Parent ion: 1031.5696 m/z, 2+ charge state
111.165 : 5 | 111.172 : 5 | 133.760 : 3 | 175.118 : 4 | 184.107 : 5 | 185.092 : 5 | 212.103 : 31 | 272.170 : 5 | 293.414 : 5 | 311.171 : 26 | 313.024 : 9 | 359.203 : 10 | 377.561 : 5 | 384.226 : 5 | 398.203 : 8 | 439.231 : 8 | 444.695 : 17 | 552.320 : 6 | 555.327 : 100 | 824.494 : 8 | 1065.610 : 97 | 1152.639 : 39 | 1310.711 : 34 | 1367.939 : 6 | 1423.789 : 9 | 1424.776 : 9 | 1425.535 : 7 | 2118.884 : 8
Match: ISPNVQLSASPGSGIVPVSPR
Conf.: good
Also possible: none close
PTMs: none; Molecular formula: C90H152N26O29; Monoisotopic mass: 2061.1219 Da; Share of listed intensity explained: 81%; Bonds covered: 9 of 20; Protein match: Transcription factor E2F8 (E2F8, A0AVK6); Residues the ladder does not order: I1-Q6, S8-A9, P11-S13, G14-V16, P17-V18
Matched peaks:
* 175.118 = y1 +R
* 272.170 = y2 +P
* 359.203 = y3 +S
* 555.327 = y5 +PV
* 824.494 = y8 +GIV
* 1065.610 = y11 +PGS
* 1152.639 = y12 +S
* 1310.711 = y14 +SA
* 1423.789 = y15 +L
* 184.107 = int(PN-CO)
* 185.092 = int(SP)
* 212.103 = int(PN)
* 311.171 = int(PNV)
* 398.203 = int(SPNV)
* 439.231 = int(PNVQ)

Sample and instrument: Species: Homo sapiens. Peptide fragmentation: HCD.